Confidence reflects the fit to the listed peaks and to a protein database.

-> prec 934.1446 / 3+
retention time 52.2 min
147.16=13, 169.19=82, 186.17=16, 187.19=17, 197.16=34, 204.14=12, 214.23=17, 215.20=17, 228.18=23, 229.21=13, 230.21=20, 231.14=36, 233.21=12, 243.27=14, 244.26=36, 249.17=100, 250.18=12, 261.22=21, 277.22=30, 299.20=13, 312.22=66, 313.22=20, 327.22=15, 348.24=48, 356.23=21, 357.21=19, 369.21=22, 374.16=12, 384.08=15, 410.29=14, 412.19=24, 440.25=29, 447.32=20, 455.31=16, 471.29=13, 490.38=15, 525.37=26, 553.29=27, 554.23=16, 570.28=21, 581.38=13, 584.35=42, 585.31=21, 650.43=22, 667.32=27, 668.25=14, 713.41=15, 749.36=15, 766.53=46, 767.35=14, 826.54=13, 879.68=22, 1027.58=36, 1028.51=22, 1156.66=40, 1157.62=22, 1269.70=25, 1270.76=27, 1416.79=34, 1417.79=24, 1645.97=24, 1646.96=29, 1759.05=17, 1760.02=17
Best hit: EFPVDGALNVLTQFLESNLEHVSNK
How sure: very strong, 99%
PTMs: none; Elemental formula: C125H194N32O41; Theoretical neutral mass: 2799.4079 Da; Share of listed intensity explained: 49%; Bond coverage: 15 of 24; Neutral mass: 2799.412 Da; Stretches of unproven order: E1-F2, V4-V10, T12-Q13, S17-N18
Matched peaks: 147.16 = y1; 261.22 = y2; 348.24 = y3; 447.32 = y4; 584.35 = y5; 713.41 = y6; 826.54 = y7; 1027.58 = y9; 1156.66 = y10; 1269.70 = y11; 1416.79 = y12; 1645.97 = y14; 1759.05 = y15; 277.22 = b2; 374.16 = b3; 766.53 = b14 2+; 1270.76 = b23 2+; 243.27 = y2-H2O; 356.23 = b3-H2O; 455.31 = b4-H2O; 570.28 = b5-H2O; 249.17 = a2; 585.31 = y5 iso1; 1028.51 = y9 iso1; 1157.62 = y10 iso1; 1417.79 = y12 iso1; 1646.96 = y14 iso1; 1760.02 = y15 iso1

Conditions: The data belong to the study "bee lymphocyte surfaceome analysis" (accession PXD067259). Source organism: Apis mellifera. The study maps the cell surface proteome (surfaceome) of honey bee hemocytes to catalogue proteins that mediate immune cell interactions. Hemocytes were shaved with trypsin to release surface peptides, which were analysed by shotgun proteomics alongside transcriptomics. Recorded for this sample: material: hemocytes; extract: cell-surface tryptic shaving peptides. Proteolysis was carried out with trypsin. How were the spectra acquired? On Orbitrap Exploris 240, using HCD. Low-resolution MS/MS; allow 0.5 m/z on fragment masses.